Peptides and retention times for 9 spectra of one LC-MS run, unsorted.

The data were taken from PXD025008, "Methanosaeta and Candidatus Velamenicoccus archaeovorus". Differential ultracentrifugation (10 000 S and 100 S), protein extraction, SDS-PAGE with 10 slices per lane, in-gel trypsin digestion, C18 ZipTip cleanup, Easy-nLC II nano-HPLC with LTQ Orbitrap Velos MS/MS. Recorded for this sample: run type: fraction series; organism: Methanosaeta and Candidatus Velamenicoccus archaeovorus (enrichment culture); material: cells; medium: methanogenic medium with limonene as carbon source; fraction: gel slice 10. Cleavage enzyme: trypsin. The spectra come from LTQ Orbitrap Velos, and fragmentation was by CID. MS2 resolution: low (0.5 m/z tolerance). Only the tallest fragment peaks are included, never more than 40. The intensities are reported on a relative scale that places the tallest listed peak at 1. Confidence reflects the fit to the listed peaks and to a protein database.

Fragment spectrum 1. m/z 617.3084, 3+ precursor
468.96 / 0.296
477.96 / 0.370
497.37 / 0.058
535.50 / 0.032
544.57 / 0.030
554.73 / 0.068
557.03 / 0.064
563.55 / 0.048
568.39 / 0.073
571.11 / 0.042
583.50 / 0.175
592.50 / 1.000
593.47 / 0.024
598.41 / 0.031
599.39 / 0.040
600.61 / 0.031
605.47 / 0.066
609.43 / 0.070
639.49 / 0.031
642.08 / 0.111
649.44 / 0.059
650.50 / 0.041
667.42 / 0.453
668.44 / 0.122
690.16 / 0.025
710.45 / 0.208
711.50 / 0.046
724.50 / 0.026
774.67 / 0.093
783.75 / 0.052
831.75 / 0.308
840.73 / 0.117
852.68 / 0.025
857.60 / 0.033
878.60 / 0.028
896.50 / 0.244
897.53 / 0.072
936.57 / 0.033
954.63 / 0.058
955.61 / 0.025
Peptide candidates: {"GIGGPWVGGDPFTSDIFK": "secure"}
What each peak is: y8 2+ at 477.96, b11 2+ at 497.37, y9 2+ at 535.50, b6 at 568.39, y11-H2O 2+ at 583.50, y11 2+ at 592.50, y5 at 609.43, y12 2+ at 642.08, b7-H2O at 649.44, b7 at 667.42, b7 M+1 at 668.44, y6 at 710.45, y6 M+1 at 711.50, b8 at 724.50, y14-H2O 2+ at 774.67, y16 2+ at 840.73, y7 at 857.60, b10 at 896.50, b10 M+1 at 897.53, y8-H2O at 936.57, y8 at 954.63, y8 M+1 at 955.61
Elution time: 74.5 minutes

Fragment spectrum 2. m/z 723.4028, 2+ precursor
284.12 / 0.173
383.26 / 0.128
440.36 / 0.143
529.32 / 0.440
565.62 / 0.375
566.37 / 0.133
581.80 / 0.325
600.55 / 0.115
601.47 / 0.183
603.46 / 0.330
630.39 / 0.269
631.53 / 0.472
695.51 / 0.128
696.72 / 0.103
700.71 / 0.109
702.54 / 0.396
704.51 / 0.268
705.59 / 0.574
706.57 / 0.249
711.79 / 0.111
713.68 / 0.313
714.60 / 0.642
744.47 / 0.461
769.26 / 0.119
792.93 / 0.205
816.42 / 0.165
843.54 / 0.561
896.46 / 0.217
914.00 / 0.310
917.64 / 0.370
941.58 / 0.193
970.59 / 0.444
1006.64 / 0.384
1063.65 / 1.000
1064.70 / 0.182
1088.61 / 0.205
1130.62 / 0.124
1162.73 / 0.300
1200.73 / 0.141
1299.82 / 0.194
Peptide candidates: {"AIVVGYVNTPADVK": "secure"}
What each peak is: b4 at 383.26, b5 at 440.36, y5 at 529.32, y11 2+ at 581.80, b6 at 603.46, y6 at 630.39, y12 2+ at 631.53, b7 at 702.54, precursor-H2O 2+ at 714.60, y7 at 744.47, b8 at 816.42, y8 at 843.54, b9 at 917.64, y9 at 1006.64, y10 at 1063.65, y10 M+1 at 1064.70, y11 at 1162.73, b12 at 1200.73, b13 at 1299.82
Elution time: 42.4 minutes

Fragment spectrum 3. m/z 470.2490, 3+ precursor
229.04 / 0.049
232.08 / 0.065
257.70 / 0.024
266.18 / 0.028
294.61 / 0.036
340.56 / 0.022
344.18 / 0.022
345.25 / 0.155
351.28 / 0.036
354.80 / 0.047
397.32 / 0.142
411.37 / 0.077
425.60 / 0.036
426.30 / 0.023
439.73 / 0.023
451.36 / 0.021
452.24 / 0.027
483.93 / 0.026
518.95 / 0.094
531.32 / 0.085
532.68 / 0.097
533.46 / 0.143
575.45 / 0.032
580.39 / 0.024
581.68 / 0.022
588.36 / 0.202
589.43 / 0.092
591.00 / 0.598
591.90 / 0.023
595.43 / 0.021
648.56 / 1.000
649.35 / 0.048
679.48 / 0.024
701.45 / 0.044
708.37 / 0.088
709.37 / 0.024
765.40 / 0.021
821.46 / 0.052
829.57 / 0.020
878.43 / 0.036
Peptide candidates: {"IDDVHGALGWLGR": "secure"}
What each peak is: y2 at 232.08, y4 2+ at 266.18, b3 at 344.18, y3 at 345.25, y6 2+ at 351.28, b7 2+ at 354.80, b8 2+ at 411.37, b9 2+ at 439.73, y9 2+ at 483.93, y4 at 531.32, b10 2+ at 532.68, y10 2+ at 533.46, y5 at 588.36, y11 2+ at 591.00, y12 2+ at 648.56, y6 at 701.45, b7 at 708.37, b7 M+1 at 709.37, b8 at 821.46, y8 at 829.57, b9 at 878.43
Elution time: 56.2 minutes

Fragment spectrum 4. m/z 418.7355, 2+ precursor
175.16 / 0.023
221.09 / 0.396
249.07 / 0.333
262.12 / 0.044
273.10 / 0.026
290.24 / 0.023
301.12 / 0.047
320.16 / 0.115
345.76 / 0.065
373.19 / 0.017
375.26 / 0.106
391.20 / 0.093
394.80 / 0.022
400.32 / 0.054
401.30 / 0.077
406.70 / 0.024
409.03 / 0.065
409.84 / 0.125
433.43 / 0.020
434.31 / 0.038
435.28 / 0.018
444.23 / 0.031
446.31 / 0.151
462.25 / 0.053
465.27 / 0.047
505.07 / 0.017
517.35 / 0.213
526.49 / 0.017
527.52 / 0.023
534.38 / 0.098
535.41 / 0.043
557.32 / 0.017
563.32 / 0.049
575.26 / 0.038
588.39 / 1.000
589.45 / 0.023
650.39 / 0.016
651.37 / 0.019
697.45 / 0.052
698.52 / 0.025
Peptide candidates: {"TFAAALSR": "secure"}
What each peak is: y1 at 175.16, a2 at 221.09, b2 at 249.07, y2 at 262.12, b3 at 320.16, b4-H2O at 373.19, y3 at 375.26, b4 at 391.20, precursor-H2O 2+ at 409.84, b5-H2O at 444.23, y4 at 446.31, b5 at 462.25, y5 at 517.35, b6-H2O at 557.32, b6 at 575.26, y6 at 588.39, y6 M+1 at 589.45
Elution time: 28.5 minutes

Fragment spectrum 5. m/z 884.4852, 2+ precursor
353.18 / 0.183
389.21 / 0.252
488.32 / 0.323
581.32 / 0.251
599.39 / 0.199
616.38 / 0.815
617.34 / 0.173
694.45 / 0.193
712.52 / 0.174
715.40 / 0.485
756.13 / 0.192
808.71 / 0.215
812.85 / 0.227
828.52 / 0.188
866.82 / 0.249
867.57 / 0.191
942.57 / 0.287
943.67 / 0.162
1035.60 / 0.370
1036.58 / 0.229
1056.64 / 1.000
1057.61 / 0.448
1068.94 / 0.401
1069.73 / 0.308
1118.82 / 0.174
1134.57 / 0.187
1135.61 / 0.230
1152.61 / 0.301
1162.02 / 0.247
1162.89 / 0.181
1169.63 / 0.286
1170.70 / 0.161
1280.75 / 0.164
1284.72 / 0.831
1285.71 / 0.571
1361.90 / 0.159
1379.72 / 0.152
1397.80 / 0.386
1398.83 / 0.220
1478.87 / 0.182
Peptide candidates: {"EQIIDINNLVQVVDR": "secure"}
What each peak is: b3-H2O at 353.18, y3 at 389.21, y4 at 488.32, b5-H2O at 581.32, b5 at 599.39, y5 at 616.38, y5 M+1 at 617.34, b6-H2O at 694.45, b6 at 712.52, y6 at 715.40, y13 2+ at 756.13, y7 at 828.52, y8 at 942.57, y8 M+1 at 943.67, b9-H2O at 1035.60, y9 at 1056.64, y9 M+1 at 1057.61, b10-H2O at 1134.57, b10-NH3 at 1135.61, b10 at 1152.61, y10 at 1169.63, y10 M+1 at 1170.70, b11 at 1280.75, y11 at 1284.72, y11 M+1 at 1285.71, b12 at 1379.72, y12 at 1397.80, y12 M+1 at 1398.83, b13 at 1478.87
Elution time: 73.6 minutes

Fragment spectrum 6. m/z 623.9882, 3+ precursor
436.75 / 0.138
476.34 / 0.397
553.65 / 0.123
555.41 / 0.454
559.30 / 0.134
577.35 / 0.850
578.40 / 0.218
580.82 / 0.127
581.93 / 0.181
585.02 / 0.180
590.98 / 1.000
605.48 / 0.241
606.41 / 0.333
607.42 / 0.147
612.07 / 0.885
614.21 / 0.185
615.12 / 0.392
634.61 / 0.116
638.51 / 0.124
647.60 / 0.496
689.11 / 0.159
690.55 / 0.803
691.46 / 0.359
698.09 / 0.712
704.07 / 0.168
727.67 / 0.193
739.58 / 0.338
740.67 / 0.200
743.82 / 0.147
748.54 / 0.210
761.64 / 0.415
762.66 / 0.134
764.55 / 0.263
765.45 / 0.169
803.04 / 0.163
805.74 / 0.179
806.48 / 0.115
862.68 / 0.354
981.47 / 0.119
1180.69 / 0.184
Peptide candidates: {"KIM[+15.9949]DFLSEEAITTDLK": "secure"}
What each peak is: y4 at 476.34, b9 2+ at 555.41, y5 at 577.35, y5 M+1 at 578.40, b10-H2O 2+ at 581.93, b10 2+ at 590.98, b11-H2O 2+ at 638.51, b11 2+ at 647.60, b12-H2O 2+ at 689.11, y6 at 690.55, y6 M+1 at 691.46, b12 2+ at 698.09, b13-H2O 2+ at 739.58, b13 2+ at 748.54, y7 at 761.64, y7 M+1 at 762.66, b6 at 764.55, b6 M+1 at 765.45, b15 2+ at 862.68, b10 at 1180.69
Elution time: 59.0 minutes

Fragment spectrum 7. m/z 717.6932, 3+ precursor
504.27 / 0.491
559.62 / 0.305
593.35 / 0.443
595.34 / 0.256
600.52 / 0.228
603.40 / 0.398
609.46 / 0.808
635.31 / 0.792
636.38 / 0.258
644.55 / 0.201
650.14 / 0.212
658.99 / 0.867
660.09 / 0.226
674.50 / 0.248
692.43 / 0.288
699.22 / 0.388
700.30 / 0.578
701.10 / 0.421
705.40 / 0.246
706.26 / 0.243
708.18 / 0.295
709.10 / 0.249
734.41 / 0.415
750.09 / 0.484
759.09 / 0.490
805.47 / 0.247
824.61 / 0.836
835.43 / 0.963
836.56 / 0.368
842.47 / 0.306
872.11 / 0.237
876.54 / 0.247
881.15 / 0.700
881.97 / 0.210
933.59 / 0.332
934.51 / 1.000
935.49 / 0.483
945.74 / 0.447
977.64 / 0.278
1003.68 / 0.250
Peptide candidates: {"NKGFQVAEEDVVTVMLEDK": "secure"}
What each peak is: y4 at 504.27, b11-H2O 2+ at 600.52, b11 2+ at 609.46, y5 at 635.31, y5 M+1 at 636.38, b12 2+ at 658.99, b6 at 674.50, y6 at 734.41, b14 2+ at 759.09, b15 2+ at 824.61, y7 at 835.43, y7 M+1 at 836.56, b16-H2O 2+ at 872.11, b16 2+ at 881.15, y8 at 934.51, y8 M+1 at 935.49, b17 2+ at 945.74
Elution time: 66.8 minutes

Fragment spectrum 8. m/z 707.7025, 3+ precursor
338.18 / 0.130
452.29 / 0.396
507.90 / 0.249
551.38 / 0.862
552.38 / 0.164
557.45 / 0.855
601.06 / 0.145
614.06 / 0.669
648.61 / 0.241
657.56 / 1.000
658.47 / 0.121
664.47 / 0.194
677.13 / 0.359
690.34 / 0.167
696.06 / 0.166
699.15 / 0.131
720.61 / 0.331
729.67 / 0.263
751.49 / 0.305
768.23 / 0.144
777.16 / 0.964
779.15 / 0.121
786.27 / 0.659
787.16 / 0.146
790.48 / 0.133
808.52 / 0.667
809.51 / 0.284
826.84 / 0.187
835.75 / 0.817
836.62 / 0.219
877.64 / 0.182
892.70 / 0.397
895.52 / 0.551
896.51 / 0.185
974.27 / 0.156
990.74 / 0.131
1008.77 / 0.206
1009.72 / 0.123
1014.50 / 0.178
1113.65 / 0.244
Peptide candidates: {"TAQREEADLVLSGSLVNYR": "secure"}
What each peak is: y2 at 338.18, y3 at 452.29, b9 2+ at 507.90, y4 at 551.38, y4 M+1 at 552.38, b10 2+ at 557.45, b11 2+ at 614.06, b12-H2O 2+ at 648.61, b12 2+ at 657.56, y5 at 664.47, b13-H2O 2+ at 677.13, b14-H2O 2+ at 720.61, b14 2+ at 729.67, y6 at 751.49, b15-H2O 2+ at 777.16, b15 2+ at 786.27, y7-H2O at 790.48, y7 at 808.52, y7 M+1 at 809.51, b16 2+ at 835.75, b17 2+ at 892.70, y8 at 895.52, y8 M+1 at 896.51, b18 2+ at 974.27, b9 at 1014.50, b10 at 1113.65
Elution time: 52.0 minutes

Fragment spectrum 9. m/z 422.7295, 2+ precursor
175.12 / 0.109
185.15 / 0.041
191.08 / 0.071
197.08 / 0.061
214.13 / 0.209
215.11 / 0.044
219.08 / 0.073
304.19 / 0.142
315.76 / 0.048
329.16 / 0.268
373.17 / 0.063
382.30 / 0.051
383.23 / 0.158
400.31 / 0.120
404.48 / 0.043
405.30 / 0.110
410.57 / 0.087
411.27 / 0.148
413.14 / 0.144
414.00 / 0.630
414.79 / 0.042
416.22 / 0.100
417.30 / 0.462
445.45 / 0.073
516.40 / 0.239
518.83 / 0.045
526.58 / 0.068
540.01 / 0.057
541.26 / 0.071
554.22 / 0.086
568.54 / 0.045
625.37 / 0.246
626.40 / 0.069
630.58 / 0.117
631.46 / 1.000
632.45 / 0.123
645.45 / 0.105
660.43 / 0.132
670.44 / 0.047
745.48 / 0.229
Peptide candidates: {"VNDVLER": "secure"}
What each peak is: y1 at 175.12, b2-NH3 at 197.08, b2 at 214.13, y2 at 304.19, b3 at 329.16, y6 2+ at 373.17, y3-NH3 or a4 at 400.31, b4-NH3 at 411.27, precursor-H2O 2+ at 414.00, y3 at 417.30, y4 at 516.40, b5 at 541.26, y5 at 631.46, y5 M+1 at 632.45, b6 at 670.44, y6 at 745.48
Elution time: 20.9 minutes